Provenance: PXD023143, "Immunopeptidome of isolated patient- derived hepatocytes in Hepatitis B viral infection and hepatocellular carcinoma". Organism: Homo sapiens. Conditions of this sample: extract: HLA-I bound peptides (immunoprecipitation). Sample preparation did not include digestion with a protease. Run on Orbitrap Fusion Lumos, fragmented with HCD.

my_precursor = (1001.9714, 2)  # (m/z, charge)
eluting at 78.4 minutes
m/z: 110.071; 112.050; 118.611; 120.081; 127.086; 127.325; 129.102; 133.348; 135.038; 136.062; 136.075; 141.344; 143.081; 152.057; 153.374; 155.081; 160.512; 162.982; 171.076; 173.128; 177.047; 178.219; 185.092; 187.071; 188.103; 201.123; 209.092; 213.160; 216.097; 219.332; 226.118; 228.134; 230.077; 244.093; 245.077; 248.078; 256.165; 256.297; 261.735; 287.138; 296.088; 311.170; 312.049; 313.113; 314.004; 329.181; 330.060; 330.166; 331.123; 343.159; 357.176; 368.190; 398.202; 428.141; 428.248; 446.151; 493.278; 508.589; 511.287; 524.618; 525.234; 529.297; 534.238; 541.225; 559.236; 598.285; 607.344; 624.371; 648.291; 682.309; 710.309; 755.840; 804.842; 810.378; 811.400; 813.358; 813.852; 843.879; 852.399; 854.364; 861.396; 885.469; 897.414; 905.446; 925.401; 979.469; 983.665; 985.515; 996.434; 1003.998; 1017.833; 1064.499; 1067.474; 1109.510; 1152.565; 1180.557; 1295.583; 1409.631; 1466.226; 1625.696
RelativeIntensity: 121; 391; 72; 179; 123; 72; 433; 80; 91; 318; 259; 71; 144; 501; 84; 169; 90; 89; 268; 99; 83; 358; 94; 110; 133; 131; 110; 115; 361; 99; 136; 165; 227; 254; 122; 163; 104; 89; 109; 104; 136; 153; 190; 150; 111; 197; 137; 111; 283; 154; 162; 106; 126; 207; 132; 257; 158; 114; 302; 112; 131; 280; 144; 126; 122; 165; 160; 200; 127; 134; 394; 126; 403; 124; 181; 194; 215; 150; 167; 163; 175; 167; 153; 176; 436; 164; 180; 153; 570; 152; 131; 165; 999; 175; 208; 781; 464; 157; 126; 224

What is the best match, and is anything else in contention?
GEEGTHVGSAAALDNTDLVF, probability 99%

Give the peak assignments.
110.071 (imm H); 120.081 (imm F); 187.071 (b2); 216.097 (internal-GSA); 256.165 (internal-AAL); 313.113 (internal-DNT-H2O); 330.166 (internal-TDL); 331.123 (internal-DNT); 343.159 (internal-LDN); 446.151 (internal-DNTD); 525.234 (b12-H2O²⁺); 534.238 (b12²⁺); 648.291 (b14²⁺); 682.309 (a7); 710.309 (b7); 755.840 (b16²⁺); 804.842 (b17-NH3²⁺); 813.358 (b17²⁺); 813.852 (b17²⁺ M+1); 854.364 (b9); 925.401 (b10); 996.434 (b11); 1067.474 (b12); 1152.565 (a13); 1180.557 (b13); 1295.583 (b14); 1409.631 (b15); 1625.696 (b17)

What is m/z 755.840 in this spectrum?
The m/z 755.840 peak is b16²⁺, meaning the first 16 residues (GEEGTHVGSAAALDNT), charge 2+.

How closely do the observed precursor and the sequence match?
Using the theoretical m/z of 1001.9713, one obtains an error of +0.1 ppm.

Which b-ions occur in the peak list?
b2, b7, b9, b10, b11, b12, b13, b14, b15, b16 and b17.